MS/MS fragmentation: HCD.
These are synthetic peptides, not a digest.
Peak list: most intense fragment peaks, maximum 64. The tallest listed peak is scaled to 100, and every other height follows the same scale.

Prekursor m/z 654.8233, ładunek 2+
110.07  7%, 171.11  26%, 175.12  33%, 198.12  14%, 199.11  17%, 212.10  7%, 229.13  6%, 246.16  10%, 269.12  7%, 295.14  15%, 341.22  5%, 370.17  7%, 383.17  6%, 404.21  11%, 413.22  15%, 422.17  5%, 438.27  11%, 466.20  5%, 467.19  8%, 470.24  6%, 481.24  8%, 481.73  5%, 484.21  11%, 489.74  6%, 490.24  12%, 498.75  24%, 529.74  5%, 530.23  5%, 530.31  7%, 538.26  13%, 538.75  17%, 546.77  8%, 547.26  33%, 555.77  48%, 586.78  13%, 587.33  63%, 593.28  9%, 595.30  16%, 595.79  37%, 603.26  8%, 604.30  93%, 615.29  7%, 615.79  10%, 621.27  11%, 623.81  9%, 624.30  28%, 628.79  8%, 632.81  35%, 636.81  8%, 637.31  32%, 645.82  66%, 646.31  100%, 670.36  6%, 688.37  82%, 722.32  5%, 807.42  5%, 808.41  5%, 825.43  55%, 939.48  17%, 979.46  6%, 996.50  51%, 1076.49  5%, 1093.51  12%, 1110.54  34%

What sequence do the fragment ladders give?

Precursor m/z 654.8233 at 2+ works out to 1307.632 Da neutral mass.

y series | from C-terminus | start H2O + H+ (19.018):
y1 175.12: +156.10 = R
y2 246.16: +71.04 = A
y 530.31: +284.15 = tentatively Q + R, order unknown
y 587.33: +57.02 = G
y 688.37: +101.04 = T
y 825.43: +137.06 = H
y 939.48: +114.05 = N
y 996.50: +57.02 = G
y 1110.54: +114.04 = N
Mass difference, last y ion to MH+: 198.10 = tentatively P + T, order unknown

b series | from N-terminus | start H+ (1.007):
b2 199.11: +198.10 = tentatively P + T, order unknown
b4 370.17: +171.06 = tentatively G + N, order unknown
b5 484.21: +114.04 = N
b6 621.27: +137.06 = H
b7 722.32: +101.05 = T

Reading, N- to C-terminus: <gap 198.10>NGNHTG<gap 284.15>AR (unresolved stretches are given as masses).

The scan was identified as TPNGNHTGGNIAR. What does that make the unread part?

198.10: TP, 198.100 by calculation
284.15: GNI, 284.148 by calculation
Peptide mass: 1307.633 Da (calculated).

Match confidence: 99%
Assignments: immonium H = 110.07; a2 = 171.11; y1 = 175.12; b2 = 199.11; int. PN = 212.10; y2-NH3 = 229.13; y2 = 246.16; int. PNG = 269.12; b3-H2O = 295.14; b4 = 370.17; int. PNGN = 383.17; y8-H2O 2+ = 404.21; y8 2+ = 413.22; b5-H2O = 466.20; b5-NH3 = 467.19; y9 2+ = 470.24; b5 = 484.21; y10-H2O 2+ = 489.74; y10-NH3 2+ = 490.24; y10 2+ = 498.75; y5 = 530.31; y11-H2O 2+ = 546.77; y11-NH3 2+ = 547.26; y11 2+ = 555.77; y6 = 587.33; a6 = 593.28; y12-H2O 2+ = 595.30; y12-NH3 2+ = 595.79; b6-H2O = 603.26; y12 2+ = 604.30; b6 = 621.27; precursor-H2O 2+ = 645.82; precursor-NH3 2+ = 646.31; y7-H2O = 670.36; y7 = 688.37; b7 = 722.32; y8-H2O = 807.42; y8-NH3 = 808.41; y8 = 825.43; y9 = 939.48; y10-NH3 = 979.46; y10 = 996.50; y11-NH3 = 1093.51; y11 = 1110.54